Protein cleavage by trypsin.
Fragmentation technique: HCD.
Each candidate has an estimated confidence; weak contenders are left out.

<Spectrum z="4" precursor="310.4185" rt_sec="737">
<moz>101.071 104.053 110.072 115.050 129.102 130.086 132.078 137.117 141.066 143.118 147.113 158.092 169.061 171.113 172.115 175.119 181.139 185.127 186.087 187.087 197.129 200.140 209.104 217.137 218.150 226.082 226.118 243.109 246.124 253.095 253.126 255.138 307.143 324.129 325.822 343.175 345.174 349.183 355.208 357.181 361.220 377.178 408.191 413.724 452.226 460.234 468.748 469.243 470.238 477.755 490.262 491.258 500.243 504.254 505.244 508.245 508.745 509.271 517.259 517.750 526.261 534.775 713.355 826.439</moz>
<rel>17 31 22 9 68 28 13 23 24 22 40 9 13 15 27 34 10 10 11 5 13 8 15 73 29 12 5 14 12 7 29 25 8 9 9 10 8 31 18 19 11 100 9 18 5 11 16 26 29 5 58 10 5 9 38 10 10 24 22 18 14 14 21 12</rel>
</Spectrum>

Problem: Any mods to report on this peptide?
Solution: None.

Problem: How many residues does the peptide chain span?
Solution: 11 amino acid residues.

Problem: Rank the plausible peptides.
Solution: VANQLDKDHAK (secure, 99%)

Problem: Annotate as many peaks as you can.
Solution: y1-18 (129.10) | y1 (147.11) | y4 (470.24) | y2 (218.15) | y1-17 (130.09) | y8-17^2 (469.24) | b5-17 (509.27) | a2 (143.12) | immonium H (110.07) | y6 (713.36) | y6^2 (357.18) | y7^2 (413.72) | y3 (355.21) | immonium Q (101.07) | y8-18^2 (468.75) | b2 (171.11) | y9^2 (534.78) | y9-17^2 (526.26) | y7 (826.44) | int(DHA) (324.13) | y2-18 (200.14) | y4-18 (452.23) | y8^2 (477.76)

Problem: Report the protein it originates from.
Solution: Protein MTSS 1 (MTSS1, O43312), residues 118 to 128.